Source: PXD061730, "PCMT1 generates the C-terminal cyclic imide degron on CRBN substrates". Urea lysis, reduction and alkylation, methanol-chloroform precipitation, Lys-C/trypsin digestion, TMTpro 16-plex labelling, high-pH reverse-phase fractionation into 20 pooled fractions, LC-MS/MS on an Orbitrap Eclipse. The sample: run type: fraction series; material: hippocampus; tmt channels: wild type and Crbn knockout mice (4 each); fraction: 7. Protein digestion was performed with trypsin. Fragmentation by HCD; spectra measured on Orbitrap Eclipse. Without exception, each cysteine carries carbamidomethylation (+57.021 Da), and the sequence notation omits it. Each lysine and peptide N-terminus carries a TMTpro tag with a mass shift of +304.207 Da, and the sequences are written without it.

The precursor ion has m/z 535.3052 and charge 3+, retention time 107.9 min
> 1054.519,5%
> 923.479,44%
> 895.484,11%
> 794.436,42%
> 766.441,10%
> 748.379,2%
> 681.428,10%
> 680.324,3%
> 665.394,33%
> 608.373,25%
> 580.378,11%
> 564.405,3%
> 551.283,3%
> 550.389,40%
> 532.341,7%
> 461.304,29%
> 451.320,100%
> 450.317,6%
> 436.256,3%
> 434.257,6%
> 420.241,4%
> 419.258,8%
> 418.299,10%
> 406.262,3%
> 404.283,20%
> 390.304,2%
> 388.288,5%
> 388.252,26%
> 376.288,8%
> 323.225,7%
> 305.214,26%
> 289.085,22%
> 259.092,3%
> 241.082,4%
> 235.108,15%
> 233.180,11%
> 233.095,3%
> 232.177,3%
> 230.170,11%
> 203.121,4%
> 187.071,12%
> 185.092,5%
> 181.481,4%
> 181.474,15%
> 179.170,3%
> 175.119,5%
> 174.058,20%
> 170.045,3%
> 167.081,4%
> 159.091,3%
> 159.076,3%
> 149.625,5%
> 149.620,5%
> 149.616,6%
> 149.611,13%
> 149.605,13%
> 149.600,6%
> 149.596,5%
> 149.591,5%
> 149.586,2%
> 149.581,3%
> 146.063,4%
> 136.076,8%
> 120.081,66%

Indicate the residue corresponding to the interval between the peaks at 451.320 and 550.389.
The interval measures 99.069 and matches valine (V), residue mass 99.068.

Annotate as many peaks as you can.
451.320 -> y1; 550.389 -> y2; 681.428 -> y3; 404.283 -> b1; 461.304 -> b2; 608.373 -> b3; 665.394 -> b4; 794.436 -> b5; 923.479 -> b6; 1054.519 -> b7; 376.288 -> a1; 580.378 -> a3; 766.441 -> a5; 895.484 -> a6; 159.076 -> int GE-28; 187.071 -> int GE; 241.082 -> int EE-18; 259.092 -> int EE; 120.081 -> Imm-F; 305.214 -> intact tag

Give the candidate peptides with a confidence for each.
1. VGFGEEMVK	99%

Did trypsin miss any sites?
No missed cleavages.

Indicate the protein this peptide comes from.
Receptor-type tyrosine-protein phosphatase delta (PTPRD, P23468, Homo sapiens), residues 901 to 909; the same sequence is also encoded elsewhere (other genes: 1).

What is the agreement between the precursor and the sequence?
The theoretical m/z is 535.3052, which gives an error of +0.1 ppm.